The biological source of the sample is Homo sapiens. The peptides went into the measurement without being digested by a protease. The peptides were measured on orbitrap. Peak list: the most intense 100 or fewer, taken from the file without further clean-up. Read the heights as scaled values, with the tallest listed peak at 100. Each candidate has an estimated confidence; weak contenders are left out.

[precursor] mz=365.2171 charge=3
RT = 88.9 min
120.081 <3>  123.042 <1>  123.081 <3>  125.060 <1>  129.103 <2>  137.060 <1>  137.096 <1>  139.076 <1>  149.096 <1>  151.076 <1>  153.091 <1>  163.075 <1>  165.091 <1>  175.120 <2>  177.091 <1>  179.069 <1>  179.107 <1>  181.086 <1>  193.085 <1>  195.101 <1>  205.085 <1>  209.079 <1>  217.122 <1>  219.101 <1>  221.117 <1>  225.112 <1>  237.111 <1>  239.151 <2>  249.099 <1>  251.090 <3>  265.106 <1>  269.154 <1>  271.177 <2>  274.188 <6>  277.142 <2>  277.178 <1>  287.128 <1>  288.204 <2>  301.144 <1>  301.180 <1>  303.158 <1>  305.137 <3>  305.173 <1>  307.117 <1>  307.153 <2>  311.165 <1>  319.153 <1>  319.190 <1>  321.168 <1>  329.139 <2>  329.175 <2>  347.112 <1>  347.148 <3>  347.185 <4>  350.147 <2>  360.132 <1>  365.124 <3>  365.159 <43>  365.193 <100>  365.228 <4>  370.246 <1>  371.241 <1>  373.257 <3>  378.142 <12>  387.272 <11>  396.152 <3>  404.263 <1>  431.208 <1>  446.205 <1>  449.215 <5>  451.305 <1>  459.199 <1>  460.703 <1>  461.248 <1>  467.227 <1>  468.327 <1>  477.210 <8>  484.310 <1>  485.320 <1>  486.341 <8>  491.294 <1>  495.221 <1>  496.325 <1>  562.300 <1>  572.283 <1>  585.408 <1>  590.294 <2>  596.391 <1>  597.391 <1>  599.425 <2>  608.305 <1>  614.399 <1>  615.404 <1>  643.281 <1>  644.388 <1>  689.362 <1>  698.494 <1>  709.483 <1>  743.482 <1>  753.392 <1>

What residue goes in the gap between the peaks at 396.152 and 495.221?
Subtraction gives 99.069, which matches the residue mass of valine (V) (99.068).

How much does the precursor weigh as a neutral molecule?
Neutral mass = 3 × (m/z − 1.00728) = 1092.629 Da.

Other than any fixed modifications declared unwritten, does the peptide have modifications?
Negative.

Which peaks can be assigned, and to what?
y2 = 288.204 | y3 = 387.272 | y4 = 486.341 | y5 = 599.425 | y6 = 698.494 | b3 = 396.152 | b4 = 495.221 | b5 = 608.305 | y2-NH3 = 271.177 | y3-NH3 = 370.246 | y4-H2O = 468.327 | b3-H2O = 378.142 | b4-H2O = 477.210 | b5-H2O = 590.294 | b6-H2O = 689.362 | a4 = 467.227

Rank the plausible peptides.
EEHVLVVRL, 99%

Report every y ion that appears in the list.
y2, y3, y4, y5 and y6.

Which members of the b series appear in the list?
b3, b4 and b5.